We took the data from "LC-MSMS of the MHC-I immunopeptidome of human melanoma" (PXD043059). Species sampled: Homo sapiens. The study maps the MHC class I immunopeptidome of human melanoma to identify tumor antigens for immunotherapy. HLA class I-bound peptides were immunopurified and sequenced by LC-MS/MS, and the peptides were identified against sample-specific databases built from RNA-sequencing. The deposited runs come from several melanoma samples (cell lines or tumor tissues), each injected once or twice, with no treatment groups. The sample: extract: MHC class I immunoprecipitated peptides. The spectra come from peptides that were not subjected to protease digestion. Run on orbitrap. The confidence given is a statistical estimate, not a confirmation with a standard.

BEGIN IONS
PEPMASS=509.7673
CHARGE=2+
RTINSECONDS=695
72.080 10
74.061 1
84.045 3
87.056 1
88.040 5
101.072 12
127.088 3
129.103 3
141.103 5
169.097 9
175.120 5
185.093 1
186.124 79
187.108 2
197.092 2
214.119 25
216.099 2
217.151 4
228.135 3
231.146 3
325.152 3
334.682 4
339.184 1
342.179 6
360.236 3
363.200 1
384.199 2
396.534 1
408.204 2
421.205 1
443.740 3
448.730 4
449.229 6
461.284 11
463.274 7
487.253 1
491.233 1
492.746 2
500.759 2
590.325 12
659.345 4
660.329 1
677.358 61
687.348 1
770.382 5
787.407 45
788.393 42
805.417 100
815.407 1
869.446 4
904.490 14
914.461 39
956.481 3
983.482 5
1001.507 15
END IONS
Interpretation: NVQSETKGR
Estimated confidence: 99%
Also possible: nothing close
PTMs: none
Elemental formula: C40H71N15O16
Calculated monoisotopic mass: 1017.5203 Da
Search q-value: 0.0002
From protein: Helicase-like transcription factor (HLTF, Q14527)
Residues: 418-426
Protein's organism: Homo sapiens
Order not shown by the fragments: K7-G8
Assignments: y1 175.120, y3 360.236, y4 461.284, y4²⁺ 231.146, y5 590.325, y6 677.358, y6²⁺ 339.184, y7 805.417, y8 904.490, b2 214.119, b3 342.179, y6-H2O 659.345, y6-NH3 660.329, y7-NH3 788.393, y8-H2O²⁺ 443.740, b2-NH3 197.092, b3-NH3 325.152, a1 87.056, a2 186.124, parent-H2O²⁺ 500.759, QS internal 216.099, VQ internal 228.135, immonium V 72.080, immonium T 74.061, immonium E-H2O 84.045, immonium Q 101.072